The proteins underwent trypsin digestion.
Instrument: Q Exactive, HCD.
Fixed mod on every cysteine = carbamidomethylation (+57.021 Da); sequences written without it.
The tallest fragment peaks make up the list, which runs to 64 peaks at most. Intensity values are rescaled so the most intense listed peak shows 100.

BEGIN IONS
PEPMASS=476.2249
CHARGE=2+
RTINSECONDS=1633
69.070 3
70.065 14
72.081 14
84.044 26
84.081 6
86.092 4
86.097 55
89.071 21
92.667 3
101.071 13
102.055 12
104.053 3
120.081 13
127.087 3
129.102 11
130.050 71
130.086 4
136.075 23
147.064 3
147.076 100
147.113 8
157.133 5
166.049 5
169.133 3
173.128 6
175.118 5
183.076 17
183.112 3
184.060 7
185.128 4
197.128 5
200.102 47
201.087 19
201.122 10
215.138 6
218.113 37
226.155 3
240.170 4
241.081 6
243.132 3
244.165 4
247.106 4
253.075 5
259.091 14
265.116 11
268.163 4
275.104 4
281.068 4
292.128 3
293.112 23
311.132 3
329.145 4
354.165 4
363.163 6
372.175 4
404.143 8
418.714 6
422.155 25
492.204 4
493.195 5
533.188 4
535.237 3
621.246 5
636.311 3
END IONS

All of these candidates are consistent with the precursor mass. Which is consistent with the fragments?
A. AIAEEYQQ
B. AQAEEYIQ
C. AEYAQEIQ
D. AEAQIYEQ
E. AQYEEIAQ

Pick E, AQYEEIAQ. b and y ions matched to peaks: 2 for A, 2 for B, 2 for C, 2 for D and 6 for E.

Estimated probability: 98%
Marked peaks: imm E-H2O 84.044; imm L/I 86.097; imm Q 101.071; imm E 102.055; y1-NH3 130.050; imm Y 136.075; y1 147.076; int(IA-CO) 157.133; b2-NH3 183.076; int(IA) 185.128; b2 200.102; y2-NH3 201.087; int(EI-CO) 215.138; y2 218.113; int(EE-H2O) 241.081; int(EI) 243.132; int(EE) 259.091; int(YE-CO) 265.116; int(QY) 292.128; int(YE) 293.112; int(EEI-H2O) 354.165; b3 363.163; int(EEI) 372.175; int(YEE-H2O) 404.143; int(YEE) 422.155; b4 492.204; int(YEEI) 535.237; b5 621.246